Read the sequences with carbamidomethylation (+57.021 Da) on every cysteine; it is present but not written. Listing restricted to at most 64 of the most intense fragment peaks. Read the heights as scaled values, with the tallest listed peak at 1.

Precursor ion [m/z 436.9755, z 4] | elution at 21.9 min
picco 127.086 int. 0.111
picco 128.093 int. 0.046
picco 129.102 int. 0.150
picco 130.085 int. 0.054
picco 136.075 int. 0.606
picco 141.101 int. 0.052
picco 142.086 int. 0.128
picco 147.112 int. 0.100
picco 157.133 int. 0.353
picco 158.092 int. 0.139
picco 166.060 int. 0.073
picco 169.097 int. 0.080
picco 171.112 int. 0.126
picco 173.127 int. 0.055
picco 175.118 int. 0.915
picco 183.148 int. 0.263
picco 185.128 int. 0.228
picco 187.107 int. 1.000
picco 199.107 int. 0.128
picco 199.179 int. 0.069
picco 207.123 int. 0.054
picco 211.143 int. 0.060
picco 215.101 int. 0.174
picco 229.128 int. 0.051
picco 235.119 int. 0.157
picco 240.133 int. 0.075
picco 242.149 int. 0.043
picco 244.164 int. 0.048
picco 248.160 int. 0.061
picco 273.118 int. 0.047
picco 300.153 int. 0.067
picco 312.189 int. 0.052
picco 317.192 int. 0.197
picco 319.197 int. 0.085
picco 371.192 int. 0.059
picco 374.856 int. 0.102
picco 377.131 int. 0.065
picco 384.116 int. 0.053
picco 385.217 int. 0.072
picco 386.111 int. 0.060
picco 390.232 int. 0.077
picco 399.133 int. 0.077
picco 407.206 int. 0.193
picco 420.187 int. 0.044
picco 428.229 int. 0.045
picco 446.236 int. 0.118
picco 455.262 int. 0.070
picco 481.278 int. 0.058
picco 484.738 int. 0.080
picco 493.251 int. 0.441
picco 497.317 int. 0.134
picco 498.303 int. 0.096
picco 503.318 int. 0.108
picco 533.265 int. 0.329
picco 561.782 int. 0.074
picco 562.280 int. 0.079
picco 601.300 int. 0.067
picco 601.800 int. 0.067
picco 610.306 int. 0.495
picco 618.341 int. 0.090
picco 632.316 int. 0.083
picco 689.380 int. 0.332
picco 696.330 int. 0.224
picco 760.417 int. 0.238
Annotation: 175.118 = y1; 497.317 = y4; 493.251 = y8 2+; 561.782 = y9 2+; 374.856 = y9 3+; 610.306 = y10 2+; 407.206 = y10 3+; 215.101 = b2; 158.092 = y1-NH3; 484.738 = y8-NH3 2+; 187.107 = a2; 312.189 = int. TPI; 562.280 = y9 2+ isotope
Best candidate: DVTPIPHN(+0.98)GCRPPKR
Confidence: fair, 75%

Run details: The biological material was derived from Nitrospira moscoviensis. Proteolysis was carried out with trypsin. Instrument for these spectra: Q Exactive.